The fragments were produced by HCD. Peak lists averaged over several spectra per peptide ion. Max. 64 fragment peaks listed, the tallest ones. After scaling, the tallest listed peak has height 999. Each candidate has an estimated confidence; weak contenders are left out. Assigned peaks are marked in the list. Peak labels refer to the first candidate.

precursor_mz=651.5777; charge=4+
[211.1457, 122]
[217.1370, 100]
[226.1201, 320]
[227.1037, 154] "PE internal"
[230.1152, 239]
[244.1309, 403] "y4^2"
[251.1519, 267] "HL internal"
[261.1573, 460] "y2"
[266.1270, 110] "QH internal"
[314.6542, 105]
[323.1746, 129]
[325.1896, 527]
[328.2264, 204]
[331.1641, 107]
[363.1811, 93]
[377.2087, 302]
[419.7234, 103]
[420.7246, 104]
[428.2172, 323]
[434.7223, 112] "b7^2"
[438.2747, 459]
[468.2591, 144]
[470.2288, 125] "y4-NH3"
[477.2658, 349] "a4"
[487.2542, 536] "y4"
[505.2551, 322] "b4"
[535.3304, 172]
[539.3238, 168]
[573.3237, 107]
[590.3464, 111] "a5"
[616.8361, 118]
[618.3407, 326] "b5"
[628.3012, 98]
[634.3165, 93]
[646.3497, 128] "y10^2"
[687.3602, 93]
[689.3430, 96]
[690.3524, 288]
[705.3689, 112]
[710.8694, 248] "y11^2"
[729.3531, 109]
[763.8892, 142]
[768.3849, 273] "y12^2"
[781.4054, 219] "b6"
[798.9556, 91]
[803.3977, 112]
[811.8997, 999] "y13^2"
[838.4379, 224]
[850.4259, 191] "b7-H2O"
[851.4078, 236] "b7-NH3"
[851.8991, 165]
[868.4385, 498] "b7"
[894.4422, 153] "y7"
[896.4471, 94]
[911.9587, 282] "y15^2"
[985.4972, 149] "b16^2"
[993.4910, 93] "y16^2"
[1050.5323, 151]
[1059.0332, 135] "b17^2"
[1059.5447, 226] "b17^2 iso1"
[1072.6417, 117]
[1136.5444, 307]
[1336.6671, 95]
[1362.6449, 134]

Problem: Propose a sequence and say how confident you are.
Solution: Q[-17.0265]KQHLYSISDEQLRPYFPENK (near certain)